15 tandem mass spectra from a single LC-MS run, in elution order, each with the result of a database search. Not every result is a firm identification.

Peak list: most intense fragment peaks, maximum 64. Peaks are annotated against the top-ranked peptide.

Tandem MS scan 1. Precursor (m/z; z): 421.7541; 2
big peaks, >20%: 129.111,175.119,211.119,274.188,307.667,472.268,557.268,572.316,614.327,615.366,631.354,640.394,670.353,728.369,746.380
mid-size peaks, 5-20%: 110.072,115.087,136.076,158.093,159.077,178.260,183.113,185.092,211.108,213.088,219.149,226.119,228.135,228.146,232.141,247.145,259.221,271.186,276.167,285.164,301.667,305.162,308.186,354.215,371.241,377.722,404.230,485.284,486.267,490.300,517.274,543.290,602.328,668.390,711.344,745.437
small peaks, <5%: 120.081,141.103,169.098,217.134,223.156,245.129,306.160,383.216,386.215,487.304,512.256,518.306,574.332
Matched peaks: 120.081 -> imm(F); 158.093 -> y1-NH3+; 175.119 -> y1+; 211.119 -> b2-NH3+; 228.146 -> b2+; 274.188 -> y2+; 285.164 -> b5++; 308.186 -> y5++; 354.215 -> y3-NH3+; 371.241 -> y3+; 377.722 -> y6-NH3++; 472.268 -> b4+; 518.306 -> y4+; 615.366 -> y5+; 640.394 -> a6+; 668.390 -> b6+
Suggested sequence: ARPFPVR - 0.70
Probable second peptide in the scan: INAGPDVR, 2+, precursor 421.23. Ions: 228.135 -> b2+; 486.267 -> y4+; 543.290 -> y5+; 614.327 -> y6+; 728.369 -> y7+

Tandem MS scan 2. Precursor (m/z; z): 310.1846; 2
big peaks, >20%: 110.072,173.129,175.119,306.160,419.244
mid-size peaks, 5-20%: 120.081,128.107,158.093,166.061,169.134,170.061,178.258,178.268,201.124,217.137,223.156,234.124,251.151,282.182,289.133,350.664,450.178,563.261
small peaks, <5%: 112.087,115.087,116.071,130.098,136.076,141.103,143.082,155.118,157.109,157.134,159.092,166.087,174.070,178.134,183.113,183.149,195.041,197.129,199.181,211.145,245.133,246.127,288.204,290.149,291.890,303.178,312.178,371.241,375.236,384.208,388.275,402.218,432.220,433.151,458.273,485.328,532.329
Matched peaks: none
Suggested sequence: no confident match

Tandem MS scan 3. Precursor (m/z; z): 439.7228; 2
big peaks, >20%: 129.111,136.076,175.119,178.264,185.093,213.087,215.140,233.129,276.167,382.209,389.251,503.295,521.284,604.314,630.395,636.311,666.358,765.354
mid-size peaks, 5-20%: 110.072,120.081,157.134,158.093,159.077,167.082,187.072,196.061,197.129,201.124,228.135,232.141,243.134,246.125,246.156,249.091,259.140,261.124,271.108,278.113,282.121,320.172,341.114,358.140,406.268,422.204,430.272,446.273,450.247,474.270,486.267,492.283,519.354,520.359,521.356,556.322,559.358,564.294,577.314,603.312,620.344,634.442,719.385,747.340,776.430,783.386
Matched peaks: 136.076 -> imm(Y); 158.093 -> y1-NH3+; 175.119 -> y1+; 185.093 -> a2+; 213.087 -> b2+; 259.140 -> y2-NH3+; 276.167 -> y2+; 358.140 -> b3-H2O+; 382.209 -> y6++; 389.251 -> y3+; 486.267 -> y4-NH3+; 503.295 -> y4+; 666.358 -> y5+
Suggested sequence: DPYNLTR - 0.98

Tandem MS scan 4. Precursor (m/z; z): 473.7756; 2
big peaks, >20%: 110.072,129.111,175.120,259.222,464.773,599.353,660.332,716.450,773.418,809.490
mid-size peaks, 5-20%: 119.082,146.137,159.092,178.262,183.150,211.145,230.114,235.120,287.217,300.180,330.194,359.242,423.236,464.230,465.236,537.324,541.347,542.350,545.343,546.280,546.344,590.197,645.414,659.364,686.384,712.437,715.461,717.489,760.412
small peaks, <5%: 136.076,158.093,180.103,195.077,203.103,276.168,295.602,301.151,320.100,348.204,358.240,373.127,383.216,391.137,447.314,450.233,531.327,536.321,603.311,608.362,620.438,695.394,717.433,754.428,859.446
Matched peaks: 110.072 -> imm(H); 158.093 -> y1-NH3+; 175.120 -> y1+; 235.120 -> b2+; 300.180 -> y5++; 330.194 -> b3-H2O+; 348.204 -> b3+; 464.773 -> p-H2O++; 599.353 -> y5+; 712.437 -> y6+; 754.428 -> b7-H2O+; 809.490 -> y7+
Suggested sequence: HPLPVLDR - 0.45

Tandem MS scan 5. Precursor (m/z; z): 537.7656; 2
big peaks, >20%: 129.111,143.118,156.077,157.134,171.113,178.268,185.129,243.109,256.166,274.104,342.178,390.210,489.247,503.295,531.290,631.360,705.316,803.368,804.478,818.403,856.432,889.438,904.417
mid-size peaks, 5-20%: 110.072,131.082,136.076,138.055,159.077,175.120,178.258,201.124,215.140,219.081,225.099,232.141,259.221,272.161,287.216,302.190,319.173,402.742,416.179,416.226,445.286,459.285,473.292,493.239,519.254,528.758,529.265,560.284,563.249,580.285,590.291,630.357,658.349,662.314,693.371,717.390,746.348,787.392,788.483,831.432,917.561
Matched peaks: none
Suggested sequence: none found

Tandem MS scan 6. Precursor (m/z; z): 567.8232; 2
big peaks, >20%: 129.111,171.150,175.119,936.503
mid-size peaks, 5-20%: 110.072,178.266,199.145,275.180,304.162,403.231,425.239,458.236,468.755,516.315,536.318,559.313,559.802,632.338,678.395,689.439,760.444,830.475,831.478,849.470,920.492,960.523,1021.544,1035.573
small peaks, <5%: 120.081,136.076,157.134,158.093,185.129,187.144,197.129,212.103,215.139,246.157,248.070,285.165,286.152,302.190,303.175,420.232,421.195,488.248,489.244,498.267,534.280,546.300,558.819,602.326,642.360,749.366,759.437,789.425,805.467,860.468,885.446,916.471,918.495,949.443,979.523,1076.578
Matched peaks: none
Suggested sequence: unidentified

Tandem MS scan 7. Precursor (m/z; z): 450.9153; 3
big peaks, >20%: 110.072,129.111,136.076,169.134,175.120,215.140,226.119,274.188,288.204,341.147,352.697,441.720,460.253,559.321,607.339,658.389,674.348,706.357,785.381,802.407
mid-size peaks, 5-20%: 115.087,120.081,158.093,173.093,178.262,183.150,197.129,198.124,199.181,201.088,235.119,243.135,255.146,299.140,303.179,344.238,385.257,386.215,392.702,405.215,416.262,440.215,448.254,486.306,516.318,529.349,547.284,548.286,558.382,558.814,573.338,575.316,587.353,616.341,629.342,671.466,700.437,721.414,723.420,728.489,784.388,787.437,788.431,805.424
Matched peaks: 110.072 -> imm(H); 120.081 -> imm(F); 158.093 -> y1-NH3+; 175.120 -> y1+; 235.119 -> b2+; 352.697 -> y5++; 558.814 -> y9++; 607.339 -> y10++; 629.342 -> b6-H2O+
Suggested sequence: HPLLADFRPER - 0.50

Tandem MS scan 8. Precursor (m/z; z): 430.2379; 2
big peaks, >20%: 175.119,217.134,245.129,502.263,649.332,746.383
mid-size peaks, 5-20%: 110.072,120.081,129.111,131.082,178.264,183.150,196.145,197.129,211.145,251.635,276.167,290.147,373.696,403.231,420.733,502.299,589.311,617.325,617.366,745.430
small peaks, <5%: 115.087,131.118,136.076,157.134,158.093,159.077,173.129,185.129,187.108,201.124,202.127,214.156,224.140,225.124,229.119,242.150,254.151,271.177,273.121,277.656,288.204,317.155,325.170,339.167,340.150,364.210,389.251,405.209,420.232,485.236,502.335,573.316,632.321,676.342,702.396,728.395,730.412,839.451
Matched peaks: 120.081 -> imm(F); 158.093 -> y1-NH3+; 175.119 -> y1+; 183.150 -> a2+; 211.145 -> b2+; 217.134 -> PF-CO internal; 245.129 -> PF internal; 251.635 -> y4++; 276.167 -> y2+; 325.170 -> y5++; 373.696 -> y6++; 405.209 -> y3+; 485.236 -> y4-NH3+; 502.263 -> y4+; 649.332 -> y5+; 746.383 -> y6+
Suggested sequence: IPFPETR - 0.90

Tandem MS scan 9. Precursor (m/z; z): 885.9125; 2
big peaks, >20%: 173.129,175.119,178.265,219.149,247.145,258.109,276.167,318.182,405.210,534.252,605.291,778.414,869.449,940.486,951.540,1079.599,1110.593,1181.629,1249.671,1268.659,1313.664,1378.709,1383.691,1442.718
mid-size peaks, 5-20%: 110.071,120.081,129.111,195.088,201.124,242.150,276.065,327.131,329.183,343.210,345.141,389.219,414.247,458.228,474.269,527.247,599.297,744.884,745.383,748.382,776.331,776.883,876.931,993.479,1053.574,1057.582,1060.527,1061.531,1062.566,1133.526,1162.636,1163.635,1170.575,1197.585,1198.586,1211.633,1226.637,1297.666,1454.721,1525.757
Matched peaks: none
Suggested sequence: unknown

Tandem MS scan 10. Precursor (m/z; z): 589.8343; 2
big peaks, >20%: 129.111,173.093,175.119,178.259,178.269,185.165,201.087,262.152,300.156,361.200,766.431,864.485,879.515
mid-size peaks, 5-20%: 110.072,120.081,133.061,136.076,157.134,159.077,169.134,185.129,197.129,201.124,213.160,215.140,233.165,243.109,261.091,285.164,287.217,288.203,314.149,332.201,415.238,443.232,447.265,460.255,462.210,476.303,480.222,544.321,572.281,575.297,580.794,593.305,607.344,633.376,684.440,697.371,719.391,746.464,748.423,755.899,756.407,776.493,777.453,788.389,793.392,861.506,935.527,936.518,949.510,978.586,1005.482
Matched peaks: none
Suggested sequence: unknown

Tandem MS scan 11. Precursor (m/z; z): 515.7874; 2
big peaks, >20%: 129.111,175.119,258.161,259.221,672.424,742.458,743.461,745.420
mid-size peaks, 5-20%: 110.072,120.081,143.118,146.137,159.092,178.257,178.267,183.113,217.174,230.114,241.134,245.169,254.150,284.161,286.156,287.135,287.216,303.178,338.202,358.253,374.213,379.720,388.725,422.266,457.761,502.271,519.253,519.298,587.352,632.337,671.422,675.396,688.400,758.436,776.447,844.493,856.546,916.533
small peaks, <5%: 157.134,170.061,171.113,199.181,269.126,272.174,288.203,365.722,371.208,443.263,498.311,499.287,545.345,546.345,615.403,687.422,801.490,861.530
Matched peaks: 159.092 -> imm(W); 175.119 -> y1+; 258.161 -> a2+; 286.156 -> b2+; 303.178 -> y3+; 519.253 -> y5+; 632.337 -> y6+; 745.420 -> y7+; 844.493 -> y8+
Suggested sequence: WVLLTDAGR - 0.90

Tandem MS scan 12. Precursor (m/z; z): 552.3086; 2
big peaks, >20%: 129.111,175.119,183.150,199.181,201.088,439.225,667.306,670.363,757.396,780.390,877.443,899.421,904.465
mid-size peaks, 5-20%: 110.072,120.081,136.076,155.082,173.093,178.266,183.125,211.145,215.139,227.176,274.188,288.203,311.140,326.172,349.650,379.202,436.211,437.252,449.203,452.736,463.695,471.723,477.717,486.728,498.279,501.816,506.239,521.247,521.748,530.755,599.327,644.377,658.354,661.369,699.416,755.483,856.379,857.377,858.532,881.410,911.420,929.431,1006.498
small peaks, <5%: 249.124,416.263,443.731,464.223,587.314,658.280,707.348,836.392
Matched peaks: 136.076 -> imm(Y); 175.119 -> y1+; 199.181 -> a2+; 227.176 -> b2+; 274.188 -> y2+; 326.172 -> PLD internal; 437.252 -> y3+; 439.225 -> y7++; 667.306 -> y5+; 780.390 -> y6+; 877.443 -> y7+
Suggested sequence: LIPLDDYVR - 0.85

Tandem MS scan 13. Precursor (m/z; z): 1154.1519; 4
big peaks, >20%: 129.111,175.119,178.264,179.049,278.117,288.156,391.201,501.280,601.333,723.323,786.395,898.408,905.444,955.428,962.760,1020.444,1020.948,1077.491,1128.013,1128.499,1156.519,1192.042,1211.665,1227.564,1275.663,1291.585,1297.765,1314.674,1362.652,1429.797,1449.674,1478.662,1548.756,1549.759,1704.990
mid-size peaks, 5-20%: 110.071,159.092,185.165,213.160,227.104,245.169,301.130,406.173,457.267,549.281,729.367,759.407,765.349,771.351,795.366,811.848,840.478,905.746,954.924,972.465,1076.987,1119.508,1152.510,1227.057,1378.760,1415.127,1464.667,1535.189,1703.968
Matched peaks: none
Suggested sequence: unknown

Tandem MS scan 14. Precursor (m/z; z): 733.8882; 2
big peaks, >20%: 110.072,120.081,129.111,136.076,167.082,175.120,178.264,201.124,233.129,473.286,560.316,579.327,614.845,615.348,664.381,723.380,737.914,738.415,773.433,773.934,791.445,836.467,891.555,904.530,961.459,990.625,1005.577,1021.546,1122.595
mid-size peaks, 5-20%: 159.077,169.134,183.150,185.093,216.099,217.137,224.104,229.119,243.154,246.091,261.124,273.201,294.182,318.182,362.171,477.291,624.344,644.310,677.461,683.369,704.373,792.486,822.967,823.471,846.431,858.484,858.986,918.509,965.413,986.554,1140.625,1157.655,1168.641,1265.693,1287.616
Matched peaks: none
Suggested sequence: no confident match

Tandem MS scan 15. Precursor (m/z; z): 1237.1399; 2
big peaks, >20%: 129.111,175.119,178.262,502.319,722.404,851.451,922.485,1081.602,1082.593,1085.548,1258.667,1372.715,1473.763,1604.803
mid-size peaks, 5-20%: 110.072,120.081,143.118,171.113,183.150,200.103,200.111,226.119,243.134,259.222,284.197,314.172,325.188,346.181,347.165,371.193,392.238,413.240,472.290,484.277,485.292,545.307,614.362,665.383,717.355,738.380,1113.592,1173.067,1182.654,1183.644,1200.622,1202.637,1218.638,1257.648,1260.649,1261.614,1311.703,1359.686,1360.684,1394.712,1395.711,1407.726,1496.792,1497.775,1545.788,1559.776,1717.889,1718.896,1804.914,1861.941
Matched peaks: none
Suggested sequence: no peptide assigned

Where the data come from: Sample from Rhizobium etli CFN 42. Cells lysed in urea/CHAPS, reduced, alkylated with IAA, ethanol-precipitated, lysines chemically acetylated, trypsin-digested, SDC removed; nano-LC-MS/MS on Orbitrap, MaxQuant label-free identification. The sample: strain: CFN42; material: free-living cells; setting: free-living culture; time: 6 h growth; medium: minimal medium with ammonium chloride and succinate. Digestion: trypsin. Fragmentation by HCD; spectra measured on LTQ.